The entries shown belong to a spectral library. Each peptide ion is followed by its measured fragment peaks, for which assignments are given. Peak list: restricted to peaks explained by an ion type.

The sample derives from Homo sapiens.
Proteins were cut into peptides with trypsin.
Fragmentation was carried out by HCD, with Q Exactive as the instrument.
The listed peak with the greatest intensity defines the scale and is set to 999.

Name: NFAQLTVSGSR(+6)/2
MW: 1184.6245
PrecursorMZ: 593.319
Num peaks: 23
101.071 113 immonium Q
120.081 552 immonium F
181.139 178 y_1
187.144 81 internal-LT-CO
197.129 55 internal-LT-H2O
200.103 114 internal-AQ
215.139 69 internal-LT
234.124 999 a_2
245.093 121 b_2-NH3
262.119 643 b_2
268.167 43 y_2
316.129 82 b_3-NH3
325.191 126 y_3
333.155 317 b_3
412.224 267 y_4
461.215 75 b_4
511.291 187 y_5
612.340 688 y_6
707.410 49 y_7-H2O
725.424 651 y_7
836.456 105 y_8-NH3
853.484 599 y_8
924.522 937 y_9
Certainty: 99%

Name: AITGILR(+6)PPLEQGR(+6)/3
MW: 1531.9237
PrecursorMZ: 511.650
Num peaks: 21
157.134 591 a_2
159.077 33 internal-TG
181.139 34 y_1
183.149 223 internal-PL-CO
185.129 204 b_2
187.144 30 internal-IT-CO
199.181 135 internal-IL-CO
211.144 292 internal-PL
215.139 30 internal-IT
221.131 30 y_2-NH3
227.175 51 internal-IL
272.162 43 internal-ITG
366.219 72 y_3
401.731 50 y_7^2+
482.788 40 y_8^2+
539.333 219 y_9^2+
595.872 101 y_10^2+
624.385 423 y_11^2+
666.402 48 y_12-NH3^2+
674.908 999 y_12^2+
802.452 163 y_7
Certainty: 99%

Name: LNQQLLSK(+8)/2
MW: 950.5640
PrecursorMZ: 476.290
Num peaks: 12
101.071 276 immonium Q
137.117 999 y_1-H2O
155.127 619 y_1
224.149 412 y_2-H2O
228.135 567 b_2
242.159 970 y_2
355.240 374 y_3
468.328 428 y_4
596.386 400 y_5
707.410 455 y_6-NH3
724.451 591 y_6
838.480 740 y_7
Certainty: 99%

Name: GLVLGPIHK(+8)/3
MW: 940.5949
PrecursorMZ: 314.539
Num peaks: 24
110.072 200 immonium H
127.087 35 internal-GP-CO
137.117 97 y_1-H2O
143.118 999 a_2
155.082 53 internal-GP
155.127 58 y_1
171.113 249 b_2
185.165 408 internal-LV-CO
213.160 84 internal-LV
251.151 39 internal-IH
251.667 78 y_4^2+
268.166 17 internal-LGP
270.183 29 b_3
274.176 173 y_2-H2O
280.176 94 y_5^2+
292.186 310 y_2
336.716 81 y_6^2+
348.203 17 internal-PIH
386.252 19 y_7^2+
405.225 103 internal-GPIH
405.272 34 y_3
502.322 116 y_4
559.345 467 y_5
672.431 135 y_6
Certainty: 99%

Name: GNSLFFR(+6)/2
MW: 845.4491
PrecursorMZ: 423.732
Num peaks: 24
120.081 188 immonium F
144.077 33 a_2
155.045 216 b_2-NH3
164.113 55 y_1-NH3
172.072 288 b_2
173.129 113 internal-SL-CO
181.139 304 y_1
183.113 25 internal-SL-H2O
201.124 39 internal-SL
231.109 19 a_3
241.094 258 b_3-H2O
242.077 84 b_3-NH3
259.104 88 b_3
267.149 71 internal-FF-CO
295.145 32 internal-FF
311.181 137 y_2-NH3
328.208 258 y_2
348.192 22 internal-SLF
355.163 19 b_4-NH3
458.250 74 y_3-NH3
475.276 999 y_3
588.361 260 y_4
657.385 28 y_5-H2O
675.392 476 y_5
Certainty: 99%

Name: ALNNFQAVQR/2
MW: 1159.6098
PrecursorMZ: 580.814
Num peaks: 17
101.072 218 immonium Q
120.082 135 immonium F
143.119 150 internal-AV-CO
157.134 999 a_2
158.094 109 y_1-NH3
171.113 322 internal-AV
175.120 425 y_1
185.129 535 b_2
229.094 232 internal-NN
299.171 127 b_3
303.179 217 y_2
402.247 286 y_3
473.282 738 y_4
601.344 979 y_5
748.412 659 y_6
862.456 374 y_7
976.497 825 y_8
Certainty: 99%